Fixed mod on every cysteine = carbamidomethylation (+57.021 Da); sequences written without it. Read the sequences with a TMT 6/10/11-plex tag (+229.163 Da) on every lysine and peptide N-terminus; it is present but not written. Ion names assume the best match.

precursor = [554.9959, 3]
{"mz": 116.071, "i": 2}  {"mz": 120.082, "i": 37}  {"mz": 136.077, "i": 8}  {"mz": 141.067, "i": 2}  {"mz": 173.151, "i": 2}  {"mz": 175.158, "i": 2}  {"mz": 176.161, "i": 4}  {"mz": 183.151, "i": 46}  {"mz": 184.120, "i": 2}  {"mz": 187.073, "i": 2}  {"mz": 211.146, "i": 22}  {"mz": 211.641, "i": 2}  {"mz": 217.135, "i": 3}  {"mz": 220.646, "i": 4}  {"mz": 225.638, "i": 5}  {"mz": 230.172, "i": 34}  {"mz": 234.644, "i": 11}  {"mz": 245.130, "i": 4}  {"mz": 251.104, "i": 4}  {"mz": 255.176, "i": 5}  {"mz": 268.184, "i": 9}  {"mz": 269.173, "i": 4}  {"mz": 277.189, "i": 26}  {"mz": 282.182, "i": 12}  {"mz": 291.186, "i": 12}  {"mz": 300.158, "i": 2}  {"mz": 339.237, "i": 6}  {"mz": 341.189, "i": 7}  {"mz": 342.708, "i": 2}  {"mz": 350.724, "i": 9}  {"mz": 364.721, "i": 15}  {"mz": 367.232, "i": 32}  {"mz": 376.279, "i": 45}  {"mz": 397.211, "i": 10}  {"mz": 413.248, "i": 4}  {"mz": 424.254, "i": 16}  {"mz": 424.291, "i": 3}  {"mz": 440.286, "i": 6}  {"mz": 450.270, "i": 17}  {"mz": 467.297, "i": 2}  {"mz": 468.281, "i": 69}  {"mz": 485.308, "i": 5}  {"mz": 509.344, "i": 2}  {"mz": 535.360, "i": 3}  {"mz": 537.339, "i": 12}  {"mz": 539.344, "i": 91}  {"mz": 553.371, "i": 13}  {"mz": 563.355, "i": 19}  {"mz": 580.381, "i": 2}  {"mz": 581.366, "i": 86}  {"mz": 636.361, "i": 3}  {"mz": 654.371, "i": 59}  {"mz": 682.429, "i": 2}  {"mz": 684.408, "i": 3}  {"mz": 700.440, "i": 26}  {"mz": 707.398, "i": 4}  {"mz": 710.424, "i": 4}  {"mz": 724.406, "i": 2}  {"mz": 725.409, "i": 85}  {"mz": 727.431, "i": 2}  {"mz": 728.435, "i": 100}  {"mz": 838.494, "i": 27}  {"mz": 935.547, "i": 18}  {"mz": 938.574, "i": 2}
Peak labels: {"y1": 376.279, "y2": 539.344, "y3": 654.371, "y4": 725.409, "y5": 838.494, "y6": 935.547, "b1": 367.232, "b1^2+": 184.120, "b2": 468.281, "b2^2+": 234.644, "b3": 581.366, "b3^2+": 291.186, "b4": 728.435, "b4^2+": 364.721, "b5^2+": 413.248, "b6": 938.574, "y3-H2O": 636.361, "y4-H2O": 707.398, "b2-H2O": 450.270, "b2-H2O^2+": 225.638, "b3-H2O": 563.355, "b3-H2O^2+": 282.182, "b4-H2O": 710.424, "a1": 339.237, "a2": 440.286, "a3": 553.371, "a4": 700.440, "internal PL-CO": 183.151, "internal AD": 187.073, "internal PL": 211.146, "internal FP-CO": 217.135, "internal FP": 245.130, "internal LAD": 300.158, "internal PLAD": 397.211, "Imm-F": 120.082, "Imm-Y": 136.077, "cleaved tag": 230.172}
Top hit: HTLFPLADYK
Certainty: confident, 99%
Modifications: only the fixed ones; Calculated mass: 1661.9547 Da; Mass error: +6.7 ppm; Matched intensity: 87%; Backbone bonds with an ion: 9 of 9; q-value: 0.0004; Organism: Desulfitobacterium hafniense

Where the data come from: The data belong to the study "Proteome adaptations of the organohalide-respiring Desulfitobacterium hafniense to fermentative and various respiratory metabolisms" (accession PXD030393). Material from Desulfitobacterium hafniense DCB-2 was analysed. Recorded for this sample: strain: DCB-2; material: cells; extract: OFF-Gel peptide fraction; fraction: 09. The protease here was trypsin. Which instrument and fragmentation? Orbitrap Fusion Lumos and HCD.